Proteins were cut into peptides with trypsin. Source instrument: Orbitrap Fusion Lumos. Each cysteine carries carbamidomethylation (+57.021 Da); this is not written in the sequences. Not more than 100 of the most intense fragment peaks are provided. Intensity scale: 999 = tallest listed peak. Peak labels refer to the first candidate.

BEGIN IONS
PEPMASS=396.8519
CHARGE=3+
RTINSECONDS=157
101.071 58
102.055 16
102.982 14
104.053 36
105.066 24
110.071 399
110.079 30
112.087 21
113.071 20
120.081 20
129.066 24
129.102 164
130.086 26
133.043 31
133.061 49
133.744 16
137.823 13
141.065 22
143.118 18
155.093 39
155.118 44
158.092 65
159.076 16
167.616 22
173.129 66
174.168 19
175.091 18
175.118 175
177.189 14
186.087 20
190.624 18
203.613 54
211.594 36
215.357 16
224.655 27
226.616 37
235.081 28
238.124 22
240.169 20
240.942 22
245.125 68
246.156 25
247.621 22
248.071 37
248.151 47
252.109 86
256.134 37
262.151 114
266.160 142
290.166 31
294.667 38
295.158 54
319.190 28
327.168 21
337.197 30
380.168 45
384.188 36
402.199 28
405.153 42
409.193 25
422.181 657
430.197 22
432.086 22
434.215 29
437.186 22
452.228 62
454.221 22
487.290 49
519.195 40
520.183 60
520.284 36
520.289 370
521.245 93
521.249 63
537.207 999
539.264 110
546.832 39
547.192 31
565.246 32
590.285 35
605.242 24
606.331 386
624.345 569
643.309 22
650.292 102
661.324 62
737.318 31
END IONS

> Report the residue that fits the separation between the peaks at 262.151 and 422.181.
The interval measures 160.030 and matches cysteine (C) with carbamidomethylation, residue mass 160.031.

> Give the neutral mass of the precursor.
The calculation (m/z − 1.00728) × 3 returns 1187.534 Da.

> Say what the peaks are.
175.12 (y(1)), 262.15 (y(2)), 422.18 (y(3)), 211.59 (y(3)²⁺), 537.21 (y(4)), 650.29 (y(5)), 737.32 (y(6)), 266.16 (b(2)), 337.20 (b(3)), 452.23 (b(4)), 226.62 (b(4)²⁺), 384.19 (b(7)²⁺), 158.09 (y(1)-NH3), 245.13 (y(2)-NH3), 405.15 (y(3)-NH3), 519.20 (y(4)-H2O), 520.18 (y(4)-NH3), 248.15 (b(2)-H2O), 319.19 (b(3)-H2O), 434.22 (b(4)-H2O), 521.25 (b(5)-H2O), 248.07 (int(CS)), 402.20 (int(KADS)), 110.07 (H immonium), 112.09 (R-NH3 immonium), 133.04 (C(cam) immonium)

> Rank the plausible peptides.
HKADSLDCSR
Estimated probability: 0.99

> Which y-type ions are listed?
y1, y2, y3, y4, y5 and y6.

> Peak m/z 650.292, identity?
m/z 650.292 is due to y(5), that is, the last 5 residues (LDCSR), charge 1+.

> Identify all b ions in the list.
b2, b3, b4 and b7.